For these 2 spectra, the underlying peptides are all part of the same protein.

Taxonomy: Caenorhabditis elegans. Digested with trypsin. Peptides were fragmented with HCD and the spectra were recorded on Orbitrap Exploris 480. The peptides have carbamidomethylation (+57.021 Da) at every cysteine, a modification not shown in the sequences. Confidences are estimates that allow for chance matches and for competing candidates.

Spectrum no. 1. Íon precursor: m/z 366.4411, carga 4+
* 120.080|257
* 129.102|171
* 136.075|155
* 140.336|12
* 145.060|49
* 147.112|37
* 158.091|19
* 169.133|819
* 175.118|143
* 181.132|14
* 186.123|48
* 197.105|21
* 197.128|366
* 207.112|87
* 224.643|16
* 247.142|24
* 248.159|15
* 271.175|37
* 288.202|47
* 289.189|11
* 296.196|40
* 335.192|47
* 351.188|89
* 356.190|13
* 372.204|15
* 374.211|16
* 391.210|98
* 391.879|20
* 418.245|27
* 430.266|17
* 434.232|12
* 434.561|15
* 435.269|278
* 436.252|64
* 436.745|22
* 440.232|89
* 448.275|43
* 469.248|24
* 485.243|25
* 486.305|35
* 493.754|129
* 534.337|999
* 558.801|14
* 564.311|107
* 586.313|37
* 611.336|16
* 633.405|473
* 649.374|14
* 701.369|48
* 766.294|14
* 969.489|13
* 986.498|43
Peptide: GSFGKDGIHEFLR, firm, 99%
Fragment matches: immonium F at 120.080, b2 at 145.060, y1-NH3 at 158.091, y1 at 175.118, y2-NH3 at 271.175, y2 at 288.202, y5^2+ at 351.188, y9^3+ at 372.204, y10^3+ at 391.210, y3-NH3 at 418.245, y3 at 435.269, y11^3+ at 440.232, y12^3+ at 469.248, y8-NH3^2+ at 485.243, y8^2+ at 493.754, y4 at 564.311, y10^2+ at 586.313, y5 at 701.369, y8 at 986.498

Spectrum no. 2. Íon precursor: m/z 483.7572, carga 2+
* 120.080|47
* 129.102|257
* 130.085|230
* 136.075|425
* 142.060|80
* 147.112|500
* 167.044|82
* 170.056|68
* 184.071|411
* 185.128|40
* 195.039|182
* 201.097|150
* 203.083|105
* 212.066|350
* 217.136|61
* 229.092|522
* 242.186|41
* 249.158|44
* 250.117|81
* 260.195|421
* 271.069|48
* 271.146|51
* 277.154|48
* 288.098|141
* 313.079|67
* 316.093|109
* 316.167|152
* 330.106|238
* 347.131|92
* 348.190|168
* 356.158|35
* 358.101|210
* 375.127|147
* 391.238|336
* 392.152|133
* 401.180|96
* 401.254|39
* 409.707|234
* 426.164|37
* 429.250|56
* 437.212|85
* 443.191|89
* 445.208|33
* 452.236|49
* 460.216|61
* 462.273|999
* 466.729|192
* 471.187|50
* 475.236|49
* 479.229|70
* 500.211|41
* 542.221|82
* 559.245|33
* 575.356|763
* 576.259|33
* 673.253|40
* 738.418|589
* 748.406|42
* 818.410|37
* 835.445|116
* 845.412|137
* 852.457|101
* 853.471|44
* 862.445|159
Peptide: NNYLAMLK, firm, 99%
Fragment matches: y1-H2O at 129.102, y1-NH3 at 130.085, immonium Y at 136.075, y1 at 147.112, int(LA) at 185.128, a2 at 201.097, int(AM) at 203.083, b2-NH3 at 212.066, b2 at 229.092, y2-H2O at 242.186, int(YL-CO) at 249.158, y2 at 260.195, int(YL) at 277.154, int(LAM) at 316.167, int(YLA) at 348.190, b3-NH3 at 375.127, y3 at 391.238, b3 at 392.152, int(LAML) at 429.250, y4 at 462.273, int(YLAM) at 479.229, b5-NH3 at 559.245, y5 at 575.356, y6 at 738.418, y7 at 852.457

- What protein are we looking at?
  Protein disulfide-isomerase A6 homolog (pdi-6, Q11067).

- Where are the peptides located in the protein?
  NNYLAMLK (317-324), GSFGKDGIHEFLR (377-389).

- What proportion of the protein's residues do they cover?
  21 of 440 residues (5%).